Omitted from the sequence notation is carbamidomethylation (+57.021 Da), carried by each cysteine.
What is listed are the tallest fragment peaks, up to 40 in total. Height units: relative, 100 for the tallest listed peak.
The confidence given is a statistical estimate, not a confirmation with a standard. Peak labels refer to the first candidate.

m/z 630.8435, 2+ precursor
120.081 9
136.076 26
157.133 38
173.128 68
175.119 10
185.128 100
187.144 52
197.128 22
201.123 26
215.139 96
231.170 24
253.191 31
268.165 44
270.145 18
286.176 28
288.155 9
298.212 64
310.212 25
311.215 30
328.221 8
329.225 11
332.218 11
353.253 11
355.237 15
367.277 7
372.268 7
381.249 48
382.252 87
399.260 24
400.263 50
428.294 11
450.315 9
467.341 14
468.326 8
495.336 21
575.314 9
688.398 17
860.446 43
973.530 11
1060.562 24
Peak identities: 175.12 is y1 +R, 575.31 is y5, 688.40 is y6 +L, 860.45 is y8 +GD, 973.53 is y9 +I, 1060.56 is y10 +S, 201.12 is b2 +SL, 288.16 is b3 +S, 270.15 is b3-H2O, 173.13 is a2
Top candidate: SLSIGDLLEASR
Confidence in the match: 99%
Mods: none
Formula: C53H93N15O20
Calculated mass: 1259.6721 Da
Error: +0.3 ppm
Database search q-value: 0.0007
Precursor neutral mass: 1259.672 Da
Specificity: one end was not made by the enzyme

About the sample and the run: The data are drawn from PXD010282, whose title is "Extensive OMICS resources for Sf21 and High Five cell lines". Organisms in this study: Spodoptera frugiperda and Trichoplusia ni. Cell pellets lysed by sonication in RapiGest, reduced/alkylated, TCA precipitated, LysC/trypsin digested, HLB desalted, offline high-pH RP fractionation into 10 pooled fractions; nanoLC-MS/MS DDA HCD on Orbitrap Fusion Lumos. Sample details: strain: Sf21; material: cells; extract: tryptic peptides, high pH reversed-phase prefractionated; method: MaxQuant Andromeda peak list, HCD FTMS. The peptides come from proteins digested with trypsin. Charge deconvolution was applied to those fragments whose charge was readable.